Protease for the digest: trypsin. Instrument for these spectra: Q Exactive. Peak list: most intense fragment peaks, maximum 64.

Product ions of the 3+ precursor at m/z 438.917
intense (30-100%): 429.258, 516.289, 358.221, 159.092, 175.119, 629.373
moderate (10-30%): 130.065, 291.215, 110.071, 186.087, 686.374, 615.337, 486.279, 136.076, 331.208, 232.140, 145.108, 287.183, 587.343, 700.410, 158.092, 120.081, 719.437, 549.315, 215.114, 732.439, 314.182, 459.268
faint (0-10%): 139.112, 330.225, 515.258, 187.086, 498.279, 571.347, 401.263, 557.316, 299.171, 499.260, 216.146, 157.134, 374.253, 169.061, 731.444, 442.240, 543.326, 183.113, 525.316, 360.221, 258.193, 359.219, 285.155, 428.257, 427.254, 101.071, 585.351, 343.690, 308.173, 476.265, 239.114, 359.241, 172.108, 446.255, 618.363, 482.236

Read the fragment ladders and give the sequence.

Converting the precursor at m/z 438.917 (3+) to neutral mass gives 1313.729 Da.

y ladder from the C-terminus, baseline water + proton = 19.018:
y1 175.119: +156.101 = R
y2 232.140: +57.021 = G
y3 331.208: +99.068 = V
y4 459.268: +128.060 = Q
y5 516.289: +57.021 = G
y6 629.373: +113.084 = L/I
y7 700.410: +71.037 = A
From the final y ion to the whole peptide (MH+): 614.33 = an unresolved gap

b series, read from the N-terminus, starting from a proton (1.007):
b1 216.146: +215.139 = A with the terminal +144.10
b2 287.183: +71.037 = A
b3 358.221: +71.038 = A
b4 429.258: +71.037 = A
b5 615.337: +186.079 = W
b6 686.374: +71.037 = A

The matching sequence is (+144.10)-AAAAWALGQVGR, which has a calculated mass of 1313.733 Da. These steps cannot tell L from I.

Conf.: almost certain
What each peak is: 175.119 -> y1, 232.140 -> y2, 331.208 -> y3, 459.268 -> y4, 516.289 -> y5, 629.373 -> y6, 700.410 -> y7, 216.146 -> b1, 287.183 -> b2, 358.221 -> b3, 429.258 -> b4, 615.337 -> b5, 686.374 -> b6, 158.092 -> y1-NH3, 215.114 -> y2-NH3, 314.182 -> y3-NH3, 442.240 -> y4-NH3, 499.260 -> y5-NH3, 330.225 -> a3, 401.263 -> a4, 587.343 -> a5, 186.087 -> internal GQ, 285.155 -> internal GQV, 299.171 -> internal LGQ, 101.071 -> immonium Q, 159.092 -> immonium W, 145.108 -> tag ion